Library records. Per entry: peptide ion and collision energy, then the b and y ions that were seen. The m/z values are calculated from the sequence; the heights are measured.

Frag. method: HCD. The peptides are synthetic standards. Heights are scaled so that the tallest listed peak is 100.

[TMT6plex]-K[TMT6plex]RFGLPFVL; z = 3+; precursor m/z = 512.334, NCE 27
132.10 17 y1
231.17 10 y2
530.86 7 b5^2+
579.38 2 b6^2+
652.92 100 b7^2+
702.45 50 b8^2+

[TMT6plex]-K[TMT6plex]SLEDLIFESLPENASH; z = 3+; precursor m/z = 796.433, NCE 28
156.08 51 y1
243.11 31 y2
294.22 2 b1^2+
314.15 9 y3
327.65 3 y6^2+
337.73 1 b2^2+
384.19 2 y7^2+
394.28 3 b3^2+
428.19 13 y4
458.80 9 b4^2+
516.31 68 b5^2+
557.23 2 y5
565.76 1 y10^2+
572.85 51 b6^2+
629.39 100 b7^2+
654.28 71 y6
702.93 39 b8^2+
767.45 60 b9^2+
810.97 59 b10^2+
854.40 18 y8
867.51 37 b11^2+
980.56 8 b13^2+
983.44 8 y9
1031.61 3 b5
1037.58 5 b14^2+
1073.10 15 b15^2+
1116.61 18 b16^2+
1130.51 17 y10
1144.70 3 b6
1243.60 3 y11
1257.78 5 b7
1356.68 5 y12
1533.89 1 b9
1734.01 2 b11

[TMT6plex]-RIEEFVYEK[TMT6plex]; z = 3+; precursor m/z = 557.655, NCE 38
193.64 7 b1^2+
250.18 1 b2^2+
314.70 21 b3^2+
334.69 7 y3^2+
376.28 60 y1
379.22 74 b4^2+
386.27 4 b1
452.76 64 b5^2+
499.36 1 b2
502.29 48 b6^2+
505.32 76 y2
583.82 17 b7^2+
628.40 5 b3
648.35 13 b8^2+
668.38 100 y3
757.44 47 b4
767.45 19 y4
904.51 20 b5
914.52 8 y5
1003.58 13 b6
1043.56 3 y6
1166.64 4 b7
1295.68 3 b8

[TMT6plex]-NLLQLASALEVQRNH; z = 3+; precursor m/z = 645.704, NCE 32
156.08 21 y1
270.12 4 y2
277.64 2 y4^2+
327.18 8 y5^2+
344.21 3 b1
391.70 7 y6^2+
426.22 11 y3
448.24 14 y7^2+
457.30 26 b2
483.76 9 y8^2+
527.28 14 y9^2+
554.28 26 y4
562.79 8 y10^2+
570.38 40 b3
619.34 4 y11^2+
653.35 35 y5
698.44 100 b4
782.39 52 y6
811.52 25 b5
833.50 8 b13^2+
882.56 17 b6
890.52 22 b14^2+
895.47 35 y7
966.51 17 y8
969.59 8 b7
1040.63 9 b8
1053.54 34 y9
1124.58 14 y10
1153.71 2 b9
1237.66 5 y11
1282.76 3 b10

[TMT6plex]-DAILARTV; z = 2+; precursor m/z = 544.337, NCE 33
118.09 6 y1
219.13 37 y2
345.20 56 b1
375.24 7 y3
416.23 22 b2
435.27 100 b6^2+
446.27 8 y4
485.80 28 b7^2+
529.32 51 b3
559.36 15 y5
642.40 58 b4
672.44 14 y6
713.44 33 b5
743.48 59 y7

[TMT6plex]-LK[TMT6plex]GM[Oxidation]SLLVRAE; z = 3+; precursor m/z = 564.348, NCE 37
148.06 14 y1
219.10 14 y2
343.25 14 b1
350.76 7 b2^2+
379.27 7 b3^2+
474.27 7 y4
496.30 14 b5^2+
552.85 21 b6^2+
587.35 7 y5
609.39 21 b7^2+
700.44 36 y6
736.97 100 b9^2+
787.47 21 y7

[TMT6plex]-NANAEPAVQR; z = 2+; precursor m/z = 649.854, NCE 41
175.12 84 y1
303.18 15 y2
344.21 41 b1
415.25 22 b2
529.29 44 b3
570.34 100 y5
600.33 53 b4
729.37 97 b5
826.43 10 b6
897.46 32 b7
955.50 14 y9

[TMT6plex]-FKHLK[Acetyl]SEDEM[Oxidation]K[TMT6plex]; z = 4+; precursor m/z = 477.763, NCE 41
262.16 4 y2^2+
321.70 39 b3^2+
376.28 100 y1
378.24 5 b4^2+
463.29 29 b5^2+
505.33 34 b2
506.81 12 b6^2+
523.31 14 y2
571.33 5 b7^2+
628.85 14 b8^2+
642.39 16 b3
755.48 6 b4

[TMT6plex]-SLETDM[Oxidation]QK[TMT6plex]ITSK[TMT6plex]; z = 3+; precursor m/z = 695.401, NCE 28
317.20 10 b1
376.28 9 y1
430.29 5 b2
463.31 7 y2
517.85 8 y5^2+
559.33 10 b3
564.36 18 y3
581.88 7 y6^2+
655.40 100 y7^2+
660.38 3 b4
677.44 12 y4
704.38 18 b8^2+
712.91 3 y8^2+
760.92 13 b9^2+
763.44 11 y9^2+
775.40 38 b5
811.45 7 b10^2+
827.96 6 y10^2+
854.96 2 b11^2+
884.50 4 y11^2+

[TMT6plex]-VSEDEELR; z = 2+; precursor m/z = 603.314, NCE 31
175.12 37 y1
288.20 93 y2
329.24 21 b1
416.27 5 b2
417.25 15 y3
545.31 11 b3
546.29 58 y4
660.34 67 b4
789.38 32 b5
877.39 29 y7
918.43 100 b6
1031.51 20 b7

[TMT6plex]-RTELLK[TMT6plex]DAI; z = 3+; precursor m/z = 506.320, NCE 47
132.10 27 y1
193.64 19 b1^2+
203.14 9 y2
244.16 9 b2^2+
308.68 100 b3^2+
365.23 24 b4^2+
421.77 14 b5^2+
487.32 7 b2
616.36 34 b3
657.91 5 b7^2+
675.42 23 y4
729.45 22 b4
788.51 10 y5
842.53 24 b5
901.59 2 y6
1131.68 2 y8

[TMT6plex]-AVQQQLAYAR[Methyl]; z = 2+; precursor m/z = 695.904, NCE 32
189.13 93 y1
260.17 13 y2
301.21 100 b1
400.28 82 b2
423.24 12 y3
494.27 20 y4
528.33 47 b3
607.36 15 y5
656.39 34 b4
735.41 27 y6
784.45 51 b5
863.47 35 y7
897.54 37 b6
968.57 50 b7
991.53 60 y8
1090.60 57 y9
1131.64 31 b8
1202.67 33 b9

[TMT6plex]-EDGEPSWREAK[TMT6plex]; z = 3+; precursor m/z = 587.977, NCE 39
359.21 11 b1
366.73 4 y4^2+
376.28 14 y1
447.31 21 y2
459.77 5 y5^2+
474.24 37 b2
503.29 2 y6^2+
531.26 12 b3
551.81 100 y7^2+
576.36 29 y3
593.79 6 b8^2+
616.34 2 y8^2+
644.85 48 y9^2+
658.31 3 b9^2+
660.30 63 b4
693.83 4 b10^2+
702.36 13 y10^2+
757.36 2 b5
844.39 12 b6
1030.47 2 b7
1102.62 2 y7